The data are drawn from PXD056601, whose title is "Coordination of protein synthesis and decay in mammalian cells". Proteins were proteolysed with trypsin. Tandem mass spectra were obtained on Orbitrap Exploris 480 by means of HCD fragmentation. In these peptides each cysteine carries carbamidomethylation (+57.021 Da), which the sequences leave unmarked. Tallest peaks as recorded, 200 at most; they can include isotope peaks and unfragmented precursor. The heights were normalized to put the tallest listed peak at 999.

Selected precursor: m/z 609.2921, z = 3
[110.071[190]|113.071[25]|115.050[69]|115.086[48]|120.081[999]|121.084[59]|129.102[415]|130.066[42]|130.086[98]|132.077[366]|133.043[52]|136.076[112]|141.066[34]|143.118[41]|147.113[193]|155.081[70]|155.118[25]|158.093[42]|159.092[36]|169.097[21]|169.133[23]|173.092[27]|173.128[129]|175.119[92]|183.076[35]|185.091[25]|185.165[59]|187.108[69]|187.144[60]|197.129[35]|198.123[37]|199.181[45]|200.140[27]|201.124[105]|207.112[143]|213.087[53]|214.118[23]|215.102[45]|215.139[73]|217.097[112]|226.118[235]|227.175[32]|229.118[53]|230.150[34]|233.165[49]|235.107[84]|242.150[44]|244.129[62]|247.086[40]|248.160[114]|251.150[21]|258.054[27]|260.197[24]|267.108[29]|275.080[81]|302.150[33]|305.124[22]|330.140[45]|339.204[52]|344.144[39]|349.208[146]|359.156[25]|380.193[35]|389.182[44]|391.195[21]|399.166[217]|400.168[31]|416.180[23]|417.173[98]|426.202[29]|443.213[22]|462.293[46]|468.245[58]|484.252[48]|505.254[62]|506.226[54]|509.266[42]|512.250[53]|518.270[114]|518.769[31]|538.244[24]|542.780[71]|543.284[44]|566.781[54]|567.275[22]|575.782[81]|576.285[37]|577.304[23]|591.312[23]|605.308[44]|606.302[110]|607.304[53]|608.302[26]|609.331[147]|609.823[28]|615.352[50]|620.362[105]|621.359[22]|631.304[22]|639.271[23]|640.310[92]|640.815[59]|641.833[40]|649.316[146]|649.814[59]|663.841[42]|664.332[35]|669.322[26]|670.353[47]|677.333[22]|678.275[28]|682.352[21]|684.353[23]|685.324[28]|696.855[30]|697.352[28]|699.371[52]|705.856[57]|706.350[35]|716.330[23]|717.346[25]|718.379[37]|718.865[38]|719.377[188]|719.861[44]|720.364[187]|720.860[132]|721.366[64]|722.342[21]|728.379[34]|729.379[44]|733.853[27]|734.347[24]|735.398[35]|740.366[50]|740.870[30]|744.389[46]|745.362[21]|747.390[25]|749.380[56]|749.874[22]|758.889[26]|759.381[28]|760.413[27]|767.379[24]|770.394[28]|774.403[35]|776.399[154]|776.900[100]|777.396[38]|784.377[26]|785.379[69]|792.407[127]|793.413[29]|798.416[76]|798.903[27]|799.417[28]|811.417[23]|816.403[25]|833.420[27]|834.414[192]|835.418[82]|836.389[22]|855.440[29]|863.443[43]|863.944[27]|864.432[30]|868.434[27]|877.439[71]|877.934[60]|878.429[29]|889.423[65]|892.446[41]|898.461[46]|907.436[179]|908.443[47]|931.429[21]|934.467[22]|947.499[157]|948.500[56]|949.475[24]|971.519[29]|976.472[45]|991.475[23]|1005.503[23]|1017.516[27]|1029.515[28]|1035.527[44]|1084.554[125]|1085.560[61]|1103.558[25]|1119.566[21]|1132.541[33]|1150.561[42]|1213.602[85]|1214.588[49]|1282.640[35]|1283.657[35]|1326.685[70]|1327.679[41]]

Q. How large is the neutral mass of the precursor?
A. Computed: 1824.854 Da. Method: (m/z − 1.00728) × 3.

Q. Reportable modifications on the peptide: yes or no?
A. None.

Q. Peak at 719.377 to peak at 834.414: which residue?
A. The two peaks differ by 115.037; this matches aspartate (D), residue mass 115.027.

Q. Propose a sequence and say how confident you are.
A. NCPQLEHLDLTGCLR (confident)

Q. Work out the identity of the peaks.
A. y7 (834.414); immonium H (110.071); y6 (719.377); y8 (947.499); y13++ (776.399); y9 (1084.554); y5 (606.302); y13++ 13C (776.900); y1 (175.119); y10 (1213.602); y7 13C (835.418); b2 (275.080); y9++ (542.780); y11 (1326.685); y4 (505.254); y9 13C (1085.560); y8 13C (948.500); y5 13C (607.304); immonium C(cam) (133.043); y9++ 13C (543.284); y1-NH3 (158.093); y11++ (663.841); y11 13C (1327.679); a2 (247.086); a3 (344.144); y12-H2O++ (718.865); y13++ 13C2 (777.396); b2-NH3 (258.054); y5 13C2 (608.302); y7-H2O (816.403)

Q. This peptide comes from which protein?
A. F-box/LRR-repeat protein 15 (Fbxl15, Q91W61), residues 217 to 231.